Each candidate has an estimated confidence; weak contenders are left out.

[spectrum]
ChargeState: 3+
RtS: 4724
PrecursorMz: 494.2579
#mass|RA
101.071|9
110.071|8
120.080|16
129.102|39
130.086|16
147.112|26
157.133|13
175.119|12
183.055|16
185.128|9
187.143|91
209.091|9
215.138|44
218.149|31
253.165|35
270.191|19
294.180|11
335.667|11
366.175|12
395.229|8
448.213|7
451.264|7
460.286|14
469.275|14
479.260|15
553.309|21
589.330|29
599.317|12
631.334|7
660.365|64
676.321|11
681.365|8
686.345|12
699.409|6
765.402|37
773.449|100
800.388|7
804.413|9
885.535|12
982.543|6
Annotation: y1-18 (129.10), b2-17 (253.17), y1 (147.11), b5 (553.31), b2 (270.19), y1-17 (130.09), imm. F (120.08), y5 (599.32), b3-18^2+ (175.12), y6 (686.35), y2 (294.18), imm. Q (101.07), y3 (395.23), b6 (681.37), y7 (800.39)
Peptide: IRPGEQNSGFTFK
Conf.: secure, 99%
Chemical formula: C66H101N19O20; Theoretical neutral mass: 1479.7470 Da; Bonds covered: 8 of 12; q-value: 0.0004; Source protein: Elongation factor G 2 (fusA2, Q9KPM5); Residues: 511-523; Taxon: Vibrio cholerae

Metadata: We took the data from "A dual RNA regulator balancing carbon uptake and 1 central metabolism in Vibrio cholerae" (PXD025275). Origin (species): Vibrio cholerae O1 biovar El Tor str. N16961. Conditions of this sample: material: cell lysate immunoprecipitate; genotype: wild type with SPA-tagged vcdP over-expression plasmid; treatment: anti-FLAG pull-down; medium: LB; time: mid-log phase. For digestion, trypsin was used. Spectra were acquired by HCD fragmentation; the instrument was Q Exactive Plus.